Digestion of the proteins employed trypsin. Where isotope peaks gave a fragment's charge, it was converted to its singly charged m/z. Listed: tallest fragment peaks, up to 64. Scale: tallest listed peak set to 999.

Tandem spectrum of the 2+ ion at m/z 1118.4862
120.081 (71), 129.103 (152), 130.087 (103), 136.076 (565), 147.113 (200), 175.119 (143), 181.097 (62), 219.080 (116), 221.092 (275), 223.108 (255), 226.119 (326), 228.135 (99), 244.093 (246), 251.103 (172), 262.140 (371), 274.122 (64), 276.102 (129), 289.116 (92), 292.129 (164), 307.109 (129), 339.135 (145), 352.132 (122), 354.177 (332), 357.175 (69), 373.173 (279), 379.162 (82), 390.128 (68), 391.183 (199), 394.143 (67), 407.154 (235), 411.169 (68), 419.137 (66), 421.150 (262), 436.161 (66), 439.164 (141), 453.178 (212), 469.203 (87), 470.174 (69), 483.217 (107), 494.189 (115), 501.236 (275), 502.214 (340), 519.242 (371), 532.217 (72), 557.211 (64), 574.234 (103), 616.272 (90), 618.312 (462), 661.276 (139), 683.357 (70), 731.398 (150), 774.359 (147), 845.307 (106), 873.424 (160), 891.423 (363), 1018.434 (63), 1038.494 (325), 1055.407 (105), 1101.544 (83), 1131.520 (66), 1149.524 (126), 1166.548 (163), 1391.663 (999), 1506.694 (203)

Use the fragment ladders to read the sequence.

Precursor: m/z 1118.4862; charge: 2+; neutral mass: 2234.958 Da.

y ladder (C-terminus first), start = water + proton (19.018):
y1 147.113: +128.095 = K
y2 262.140: +115.027 = D
y3 391.183: +129.043 = E
y4 519.242: +128.059 = Q
y5 618.312: +99.070 = V
y6 731.398: +113.086 = L/I
y7 891.423: +160.025 = C(+57.02)
y8 1038.494: +147.071 = F
y9 1166.548: +128.054 = Q
y11 1391.663: +225.115 = a gap that fits P + Q (order open)
y12 1506.694: +115.031 = D
Gap between the last y ion and the whole peptide (MH+): 729.27 = an open gap

b ladder (N-terminus first), start = proton (1.007):
b2 221.092: +220.085 = a gap that fits G + Y (order open)
b3 352.132: +131.040 = M
b4 439.164: +87.032 = S
b? 845.307: +406.143 = an open gap

Between the cleavages of b 439.164 and y 1506.694, by the precursor mass: 291.11 = a gap that fits Q + Y (order open)

Sequence with mass gaps: (220.085 Da)MS(291.11 Da)D(225.115 Da)QFC(+57.02)LVQEDK. L stands for leucine or isoleucine, which have the same mass.

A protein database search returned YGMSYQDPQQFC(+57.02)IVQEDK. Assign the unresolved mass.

Gap 220.085 -> YG (220.085)
Gap 291.11 -> YQ (291.122)
Gap 225.115 -> PQ (225.111)
Total: 2234.961 Da calculated, 2234.958 Da from the precursor.

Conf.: 0.99
Peak identities: 120.081 [F immonium], 129.103 [y1-H2O], 130.087 [y1-NH3], 136.076 [Y immonium], 147.113 [y1], 219.080 [internal MS], 221.092 [b2], 223.108 [internal SY-CO], 226.119 [internal PQ], 228.135 [internal VQ], 244.093 [internal QD], 251.103 [internal SY], 262.140 [y2], 274.122 [internal C(+57.02)I], 276.102 [internal GMS], 292.129 [internal YQ], 352.132 [b3], 354.177 [internal PQQ], 357.175 [internal VQE], 373.173 [y3-H2O], 379.162 [internal SYQ], 391.183 [y3], 407.154 [internal YQD], 411.169 [a4], 421.150 [b4-H2O], 439.164 [b4], 469.203 [internal QDPQ], 494.189 [internal SYQD], 502.214 [y4-NH3], 519.242 [y4], 618.312 [y5], 661.276 [internal PQQFC(+57.02)], 731.398 [y6], 774.359 [internal PQQFC(+57.02)I], 845.307 [b7], 891.423 [y7], 1038.494 [y8], 1149.524 [y9-NH3], 1166.548 [y9], 1391.663 [y11], 1506.694 [y12]